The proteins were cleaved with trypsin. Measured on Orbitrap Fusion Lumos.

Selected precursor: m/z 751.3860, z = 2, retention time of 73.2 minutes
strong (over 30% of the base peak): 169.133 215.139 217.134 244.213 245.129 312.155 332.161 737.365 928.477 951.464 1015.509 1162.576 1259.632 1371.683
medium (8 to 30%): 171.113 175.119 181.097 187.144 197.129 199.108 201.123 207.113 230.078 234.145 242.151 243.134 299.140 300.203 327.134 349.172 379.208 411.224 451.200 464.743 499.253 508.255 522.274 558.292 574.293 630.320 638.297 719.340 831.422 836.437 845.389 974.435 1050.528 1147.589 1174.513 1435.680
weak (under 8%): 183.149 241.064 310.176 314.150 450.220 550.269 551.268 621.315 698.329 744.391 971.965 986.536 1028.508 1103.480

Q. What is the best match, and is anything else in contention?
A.
- IEPFSPSSVFTYK | 99%

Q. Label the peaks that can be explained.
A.
310.176 → y2
411.224 → y3
558.292 → y4
744.391 → y6
831.422 → y7
928.477 → y8
464.743 → y8^2
1015.509 → y9
508.255 → y9^2
1162.576 → y10
1259.632 → y11
630.320 → y11^2
243.134 → b2
574.293 → b5
499.253 → y9-18^2
621.315 → y11-18^2
215.139 → a2
314.150 → int. PFS-18
332.161 → int. PFS
Apparently also in the isolation window: YYAEEFGFDGFR (2+), giving y1 175.119, b2 327.134, y3 379.208, y6 698.329, y7 845.389, y8 974.435, y9 1103.480, y10 1174.513